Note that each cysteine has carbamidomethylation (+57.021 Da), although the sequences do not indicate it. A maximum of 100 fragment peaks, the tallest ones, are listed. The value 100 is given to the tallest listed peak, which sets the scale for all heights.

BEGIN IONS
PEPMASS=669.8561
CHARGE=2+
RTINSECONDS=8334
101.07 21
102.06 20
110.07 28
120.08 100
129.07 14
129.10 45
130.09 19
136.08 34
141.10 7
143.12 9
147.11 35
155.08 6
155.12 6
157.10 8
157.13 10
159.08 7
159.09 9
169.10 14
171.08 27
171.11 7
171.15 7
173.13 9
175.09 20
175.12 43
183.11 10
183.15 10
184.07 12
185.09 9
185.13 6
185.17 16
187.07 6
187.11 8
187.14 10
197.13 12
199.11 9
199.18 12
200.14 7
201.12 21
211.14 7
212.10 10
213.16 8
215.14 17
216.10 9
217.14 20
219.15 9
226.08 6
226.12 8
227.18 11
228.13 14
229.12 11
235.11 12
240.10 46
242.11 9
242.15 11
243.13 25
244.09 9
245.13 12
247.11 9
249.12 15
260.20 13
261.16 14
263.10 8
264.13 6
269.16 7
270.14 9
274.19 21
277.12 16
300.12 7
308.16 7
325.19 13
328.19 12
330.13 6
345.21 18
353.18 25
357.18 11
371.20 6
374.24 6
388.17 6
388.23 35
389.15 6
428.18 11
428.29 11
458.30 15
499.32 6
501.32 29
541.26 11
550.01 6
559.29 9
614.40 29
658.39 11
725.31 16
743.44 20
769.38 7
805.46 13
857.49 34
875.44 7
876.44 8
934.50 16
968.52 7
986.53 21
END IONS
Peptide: [-17.0265]-QQLENELLNVR - 99%
Mods: cyclisation to pyroglutamate on the N-terminus; Elemental formula: C57H95N17O20; Monoisotopic mass: 1337.6939 Da; Bond coverage: 9 of 10; From protein: Rootletin-like coiled-coil domain-containing protein (lfi-1, A0A5E4LWV7); Residues the ladder does not order: Q1-Q2
Assigned peaks: 101.07 = immonium Q, 102.06 = immonium E, 175.12 = y1, 212.10 = a2, 240.10 = b2, 274.19 = y2, 325.19 = a3, 353.18 = b3, 357.18 = internal LEN, 371.20 = y3-17, 388.23 = y3, 501.32 = y4, 614.40 = y5, 725.31 = b6, 743.44 = y6, 857.49 = y7, 968.52 = y8-18, 986.53 = y8

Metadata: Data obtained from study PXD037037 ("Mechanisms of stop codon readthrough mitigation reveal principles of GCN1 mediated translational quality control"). Species listed for the study: Caenorhabditis elegans and Homo sapiens. Protease used: trypsin. Acquisition details: instrument Q Exactive HF, fragmentation HCD.